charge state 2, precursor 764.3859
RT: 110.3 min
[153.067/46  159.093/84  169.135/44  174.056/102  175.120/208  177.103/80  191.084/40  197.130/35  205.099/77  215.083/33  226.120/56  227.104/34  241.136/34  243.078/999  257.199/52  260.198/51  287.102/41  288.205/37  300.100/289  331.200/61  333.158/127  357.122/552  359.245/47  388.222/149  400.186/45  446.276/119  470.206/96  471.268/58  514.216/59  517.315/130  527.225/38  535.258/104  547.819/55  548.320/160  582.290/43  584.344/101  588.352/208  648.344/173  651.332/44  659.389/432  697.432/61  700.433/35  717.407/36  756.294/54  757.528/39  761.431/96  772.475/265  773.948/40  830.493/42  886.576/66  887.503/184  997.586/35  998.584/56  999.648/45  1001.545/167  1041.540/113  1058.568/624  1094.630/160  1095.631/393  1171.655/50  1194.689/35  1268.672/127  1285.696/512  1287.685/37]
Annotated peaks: nothing assigned
First choice: no confident match
Precursor neutral mass: 1526.757 Da

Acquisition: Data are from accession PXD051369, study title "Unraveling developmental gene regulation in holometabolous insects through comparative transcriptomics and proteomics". Origin (species): Bombyx mori. Sample conditions: material: whole animal; time: egg, freshly laid (white); stage: egg. Proteins were subjected to digestion with trypsin. Peptides were fragmented with HCD and the spectra were recorded on Orbitrap Exploris 480.